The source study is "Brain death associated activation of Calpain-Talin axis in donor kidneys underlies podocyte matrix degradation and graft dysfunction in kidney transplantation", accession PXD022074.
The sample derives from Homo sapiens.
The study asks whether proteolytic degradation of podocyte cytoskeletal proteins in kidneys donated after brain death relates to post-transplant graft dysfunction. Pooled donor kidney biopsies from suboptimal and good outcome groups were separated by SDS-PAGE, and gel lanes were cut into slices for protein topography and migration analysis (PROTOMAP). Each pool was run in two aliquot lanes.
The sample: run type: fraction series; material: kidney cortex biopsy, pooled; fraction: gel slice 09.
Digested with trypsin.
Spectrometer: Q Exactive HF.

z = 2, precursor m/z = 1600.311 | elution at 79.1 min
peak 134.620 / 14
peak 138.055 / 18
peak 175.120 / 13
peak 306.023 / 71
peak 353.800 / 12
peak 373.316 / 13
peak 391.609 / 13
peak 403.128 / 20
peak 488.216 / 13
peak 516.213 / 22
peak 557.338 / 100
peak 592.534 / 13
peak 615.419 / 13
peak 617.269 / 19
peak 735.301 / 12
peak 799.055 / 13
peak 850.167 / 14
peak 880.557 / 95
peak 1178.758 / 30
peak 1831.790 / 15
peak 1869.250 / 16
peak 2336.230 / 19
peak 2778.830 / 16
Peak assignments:
175.120  y1
557.338  y5
880.557  y8
1178.758  y11
403.128  b4
516.213  b5
617.269  b6
488.216  a5
Top hit: C[+39.9949]STAITNSLQTMQQDMIDGLKPLLPVSVR
Est. probability: 35%